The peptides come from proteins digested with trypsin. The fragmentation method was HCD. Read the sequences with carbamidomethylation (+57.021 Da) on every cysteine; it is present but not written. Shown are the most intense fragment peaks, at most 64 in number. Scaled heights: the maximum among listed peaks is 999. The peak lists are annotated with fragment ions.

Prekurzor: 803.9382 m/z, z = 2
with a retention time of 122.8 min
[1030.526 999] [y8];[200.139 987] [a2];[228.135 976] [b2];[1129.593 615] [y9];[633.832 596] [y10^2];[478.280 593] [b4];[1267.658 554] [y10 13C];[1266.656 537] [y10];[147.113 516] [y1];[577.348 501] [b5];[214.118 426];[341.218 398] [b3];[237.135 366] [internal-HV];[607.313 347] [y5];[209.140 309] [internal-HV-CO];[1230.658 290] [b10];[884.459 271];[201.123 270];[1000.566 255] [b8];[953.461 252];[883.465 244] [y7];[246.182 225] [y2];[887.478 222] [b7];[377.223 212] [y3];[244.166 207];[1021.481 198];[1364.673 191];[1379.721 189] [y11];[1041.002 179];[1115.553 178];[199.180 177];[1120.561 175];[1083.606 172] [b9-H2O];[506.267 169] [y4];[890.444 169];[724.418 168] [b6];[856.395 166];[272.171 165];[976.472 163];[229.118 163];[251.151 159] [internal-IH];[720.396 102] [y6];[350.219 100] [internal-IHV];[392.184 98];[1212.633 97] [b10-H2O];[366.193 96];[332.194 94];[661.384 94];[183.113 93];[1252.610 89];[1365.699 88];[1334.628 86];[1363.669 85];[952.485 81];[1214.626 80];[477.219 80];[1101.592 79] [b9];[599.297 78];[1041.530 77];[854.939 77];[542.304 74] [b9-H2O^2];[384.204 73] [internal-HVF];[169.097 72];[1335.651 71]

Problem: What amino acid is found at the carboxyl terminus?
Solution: Lysine (K)

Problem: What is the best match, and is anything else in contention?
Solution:
* NLIHVFYLTEMVK (high, 99%)